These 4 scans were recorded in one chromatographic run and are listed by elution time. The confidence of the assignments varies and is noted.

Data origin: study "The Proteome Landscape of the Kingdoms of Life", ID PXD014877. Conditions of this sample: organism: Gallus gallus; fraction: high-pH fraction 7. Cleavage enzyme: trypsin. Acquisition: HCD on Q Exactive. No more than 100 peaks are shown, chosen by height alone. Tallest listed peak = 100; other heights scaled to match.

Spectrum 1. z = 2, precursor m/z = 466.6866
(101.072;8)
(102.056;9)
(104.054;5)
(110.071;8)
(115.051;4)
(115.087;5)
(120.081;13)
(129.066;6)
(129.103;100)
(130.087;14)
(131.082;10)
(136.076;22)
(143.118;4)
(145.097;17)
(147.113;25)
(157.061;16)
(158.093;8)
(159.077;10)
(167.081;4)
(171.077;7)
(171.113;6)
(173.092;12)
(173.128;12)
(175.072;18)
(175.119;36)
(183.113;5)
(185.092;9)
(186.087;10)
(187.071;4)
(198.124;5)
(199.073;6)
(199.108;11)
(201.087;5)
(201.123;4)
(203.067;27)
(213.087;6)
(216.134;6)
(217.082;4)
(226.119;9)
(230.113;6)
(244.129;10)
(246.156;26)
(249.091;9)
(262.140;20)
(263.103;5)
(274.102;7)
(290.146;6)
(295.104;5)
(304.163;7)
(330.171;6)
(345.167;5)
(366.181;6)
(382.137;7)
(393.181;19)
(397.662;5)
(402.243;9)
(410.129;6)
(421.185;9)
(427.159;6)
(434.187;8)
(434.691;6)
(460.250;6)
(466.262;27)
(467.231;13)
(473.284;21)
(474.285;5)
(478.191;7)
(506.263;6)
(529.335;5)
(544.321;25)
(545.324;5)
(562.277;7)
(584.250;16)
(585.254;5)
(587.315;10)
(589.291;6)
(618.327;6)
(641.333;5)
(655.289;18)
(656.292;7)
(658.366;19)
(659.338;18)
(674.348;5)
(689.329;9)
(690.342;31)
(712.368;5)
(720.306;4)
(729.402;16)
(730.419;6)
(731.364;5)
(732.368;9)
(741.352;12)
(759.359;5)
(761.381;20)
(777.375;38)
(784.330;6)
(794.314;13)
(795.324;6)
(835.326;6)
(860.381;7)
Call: M[+15.9949]EAYMDR with an M+1 precursor
Conf.: very likely
Mods: oxidation on M1
Share of listed intensity explained: 16%
Neutral mass: 931.359 Da (M+1 peak)
Residues the ladder does not order: none
Explained peaks:
102.056 immonium E
104.054 immonium M
136.076 immonium Y
158.093 y1-NH3
175.119 y1
213.087 b2-CH4SO
249.091 a2
290.146 y2
421.185 y3
434.187 precursor-CH4SO^2+
434.691 precursor-CH4SO^2+ isotope
584.250 y4
585.254 y4 isotope
655.289 y5
656.292 y5 isotope
784.330 y6

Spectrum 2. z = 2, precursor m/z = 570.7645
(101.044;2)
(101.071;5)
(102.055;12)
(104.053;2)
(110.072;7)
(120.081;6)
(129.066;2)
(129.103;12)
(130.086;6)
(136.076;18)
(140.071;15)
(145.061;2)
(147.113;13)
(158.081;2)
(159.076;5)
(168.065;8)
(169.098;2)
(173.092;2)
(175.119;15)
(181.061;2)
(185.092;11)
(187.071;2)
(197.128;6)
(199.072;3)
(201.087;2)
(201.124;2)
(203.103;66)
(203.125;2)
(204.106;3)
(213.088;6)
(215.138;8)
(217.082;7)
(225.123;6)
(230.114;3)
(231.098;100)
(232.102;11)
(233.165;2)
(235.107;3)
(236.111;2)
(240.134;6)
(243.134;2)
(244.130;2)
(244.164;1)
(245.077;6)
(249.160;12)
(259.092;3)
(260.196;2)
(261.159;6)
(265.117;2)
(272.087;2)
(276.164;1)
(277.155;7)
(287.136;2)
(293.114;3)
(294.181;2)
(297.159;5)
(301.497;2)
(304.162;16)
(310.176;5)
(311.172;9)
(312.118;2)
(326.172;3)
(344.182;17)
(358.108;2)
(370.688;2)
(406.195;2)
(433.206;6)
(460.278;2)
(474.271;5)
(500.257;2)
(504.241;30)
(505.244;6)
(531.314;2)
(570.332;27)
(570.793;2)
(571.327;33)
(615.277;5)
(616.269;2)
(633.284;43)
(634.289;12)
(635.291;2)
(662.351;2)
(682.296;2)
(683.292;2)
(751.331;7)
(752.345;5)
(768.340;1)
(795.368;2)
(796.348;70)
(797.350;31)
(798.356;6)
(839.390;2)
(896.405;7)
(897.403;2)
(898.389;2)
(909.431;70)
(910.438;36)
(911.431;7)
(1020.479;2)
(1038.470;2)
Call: TELYEAEER with an M+1 precursor
Conf.: near certain
Mods: none
Share of listed intensity explained: 68%
Neutral mass: 1139.514 Da (M+1 peak)
Residues the ladder does not order: none
Explained peaks:
102.055 immonium E
136.076 immonium Y
173.092 int. EA-CO
175.119 y1
201.087 int. EA
203.103 a2
204.106 a2 isotope
213.088 b2-H2O
215.138 int. EL-CO
225.123 int. EL-H2O
231.098 b2
232.102 b2 isotope
243.134 int. EL
249.160 int. LY-CO
259.092 int. EE
265.117 int. YE-CO
277.155 int. LY
287.136 y2-NH3
293.114 int. YE
304.162 y2
326.172 b3-H2O
344.182 b3
406.195 int. ELY
433.206 y3
504.241 y4
505.244 y4 isotope
615.277 y5-H2O
633.284 y5
634.289 y5 isotope
635.291 y5 2nd isotope
796.348 y6
797.350 y6 isotope
798.356 y6 2nd isotope
909.431 y7
910.438 y7 isotope
1038.470 y8

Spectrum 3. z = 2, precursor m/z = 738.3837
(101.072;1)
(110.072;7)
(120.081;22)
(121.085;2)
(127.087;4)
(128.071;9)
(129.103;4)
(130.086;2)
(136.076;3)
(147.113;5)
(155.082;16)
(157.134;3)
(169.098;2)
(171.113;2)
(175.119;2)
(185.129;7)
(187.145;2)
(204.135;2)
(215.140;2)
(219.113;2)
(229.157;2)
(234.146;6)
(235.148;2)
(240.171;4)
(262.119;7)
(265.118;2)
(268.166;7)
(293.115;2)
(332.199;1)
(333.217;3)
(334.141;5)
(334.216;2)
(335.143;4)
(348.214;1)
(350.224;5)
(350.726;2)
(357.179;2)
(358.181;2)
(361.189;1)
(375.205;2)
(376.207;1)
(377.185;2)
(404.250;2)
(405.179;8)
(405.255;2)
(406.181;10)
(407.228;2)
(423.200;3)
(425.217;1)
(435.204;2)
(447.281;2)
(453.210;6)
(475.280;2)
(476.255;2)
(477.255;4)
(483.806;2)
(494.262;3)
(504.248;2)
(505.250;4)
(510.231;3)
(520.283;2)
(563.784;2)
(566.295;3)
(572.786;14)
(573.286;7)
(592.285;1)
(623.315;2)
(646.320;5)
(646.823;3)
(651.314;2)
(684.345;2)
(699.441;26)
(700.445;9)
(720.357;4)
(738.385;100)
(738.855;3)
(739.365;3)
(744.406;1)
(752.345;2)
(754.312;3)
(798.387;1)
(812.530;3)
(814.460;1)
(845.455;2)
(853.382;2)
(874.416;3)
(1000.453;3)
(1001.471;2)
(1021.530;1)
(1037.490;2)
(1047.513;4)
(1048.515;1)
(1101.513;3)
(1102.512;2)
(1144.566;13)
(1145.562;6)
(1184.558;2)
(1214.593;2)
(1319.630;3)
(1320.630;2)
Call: LAFPSDTHISPYK
Conf.: near certain
Mods: none
Error: +4.9 ppm
Share of listed intensity explained: 47%
Neutral mass: 1474.753 Da
Residues the ladder does not order: L1-A2, S5-D6, H8-I9, P11-Y12
Explained peaks:
110.072 immonium H
120.081 immonium F
121.085 immonium F isotope
129.103 y1-H2O
130.086 y1-NH3
136.076 immonium Y
147.113 y1
157.134 a2
185.129 b2
332.199 b3
407.228 y3
476.255 y4-H2O
494.262 y4
563.784 y10-H2O^2+
572.786 y10^2+
573.286 y10^2+ isotope
646.320 y11^2+
646.823 y11^2+ isotope
651.314 int. PSDTHI
738.385 precursor^2+
744.406 y6
845.455 y7
1047.513 y9
1048.515 y9 isotope
1144.566 y10
1145.562 y10 isotope

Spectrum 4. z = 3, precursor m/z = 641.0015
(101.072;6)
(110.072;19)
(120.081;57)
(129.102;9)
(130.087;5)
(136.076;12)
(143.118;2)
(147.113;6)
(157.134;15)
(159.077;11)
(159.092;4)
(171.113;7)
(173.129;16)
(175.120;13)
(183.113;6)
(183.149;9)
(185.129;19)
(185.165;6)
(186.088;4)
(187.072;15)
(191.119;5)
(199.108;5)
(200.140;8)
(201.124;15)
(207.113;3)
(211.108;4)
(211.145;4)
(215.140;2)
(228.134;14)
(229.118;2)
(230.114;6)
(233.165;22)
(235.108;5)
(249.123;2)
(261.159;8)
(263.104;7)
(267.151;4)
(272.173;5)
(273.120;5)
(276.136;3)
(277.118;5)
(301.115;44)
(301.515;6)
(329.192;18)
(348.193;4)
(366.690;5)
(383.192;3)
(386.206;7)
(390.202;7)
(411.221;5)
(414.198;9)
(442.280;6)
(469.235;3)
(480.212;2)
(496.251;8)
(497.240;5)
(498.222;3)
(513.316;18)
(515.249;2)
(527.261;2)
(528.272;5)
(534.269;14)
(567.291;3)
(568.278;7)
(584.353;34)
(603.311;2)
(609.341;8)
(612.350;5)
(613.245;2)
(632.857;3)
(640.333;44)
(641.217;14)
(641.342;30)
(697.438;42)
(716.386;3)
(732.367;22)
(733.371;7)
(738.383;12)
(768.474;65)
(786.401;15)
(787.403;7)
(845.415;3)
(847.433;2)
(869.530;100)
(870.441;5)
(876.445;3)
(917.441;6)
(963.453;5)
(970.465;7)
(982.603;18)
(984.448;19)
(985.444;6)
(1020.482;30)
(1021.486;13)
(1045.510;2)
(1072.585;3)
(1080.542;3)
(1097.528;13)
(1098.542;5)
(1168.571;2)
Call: INVLGHLQ[+0.9840]QGGAPTPFDR
Conf.: long shot
Neutral mass: 1919.983 Da
Explained peaks:
101.072 immonium Q
110.072 immonium H
120.081 immonium F
175.120 y1
200.140 a2
211.108 b2-NH3
228.134 b2
273.120 y2-NH3
366.690 y6^2+
534.269 y4
603.311 y17^3+
732.367 y6
733.371 y6 isotope
847.433 y16^2+
917.441 y9
1045.510 y10